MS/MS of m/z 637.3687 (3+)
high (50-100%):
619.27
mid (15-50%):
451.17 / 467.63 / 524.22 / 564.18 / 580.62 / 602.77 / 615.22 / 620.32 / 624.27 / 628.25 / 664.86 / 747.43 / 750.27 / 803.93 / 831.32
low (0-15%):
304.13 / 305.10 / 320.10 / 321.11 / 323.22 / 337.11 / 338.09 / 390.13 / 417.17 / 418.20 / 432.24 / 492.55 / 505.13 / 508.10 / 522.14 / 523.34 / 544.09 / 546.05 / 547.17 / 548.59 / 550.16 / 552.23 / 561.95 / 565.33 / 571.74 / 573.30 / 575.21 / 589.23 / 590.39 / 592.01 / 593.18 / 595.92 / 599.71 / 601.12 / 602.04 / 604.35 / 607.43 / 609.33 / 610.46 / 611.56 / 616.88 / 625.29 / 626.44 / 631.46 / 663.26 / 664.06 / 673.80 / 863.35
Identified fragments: 580.62: b9(2+); 524.22: y9(2+) or b8(2+); 664.86: b11-18(2+); 624.27: b10(2+); 747.43: b12(2+); 467.63: b7(2+); 451.17: a2; 564.18: y4; 750.27: y6; 615.22: b10-18(2+); 803.93: b13(2+); 663.26: y5; 417.17: y3; 863.35: y7 or b6; 432.24: y7(2+) or b6(2+); 565.33: y4 isotope; 304.13: y2; 673.80: b11(2+); 664.06: y5 isotope; 547.17: y4-17
Peptide call: [+304.2071]-SSELAAALLSVFLER
ID confidence: 99%
Close rivals: n/a
Modifications: a TMTpro tag on the N-terminus
Monoisotopic mass: 1909.0845 Da
Mass error: -0.1 ppm
Matched intensity: 42%
Cleavages seen: 6 of 14
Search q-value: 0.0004
Taxon: Mus musculus
Precursor neutral mass: 1909.084 Da

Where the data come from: Organism: Mus musculus. Sample conditions: strain: E14 embryonic stem cells, DPY30-mAID; material: cells; extract: immunoprecipitate; mixed conditions: vehicle (DMSO) 0 h and auxin 8 h; anti-RNA polymerase II and IgG control pull-downs. Proteins were cut into peptides with trypsin. The peptide ions were fragmented by CID; the mass spectrometer was Orbitrap Fusion Lumos. MS2 resolution: low (0.5 m/z tolerance).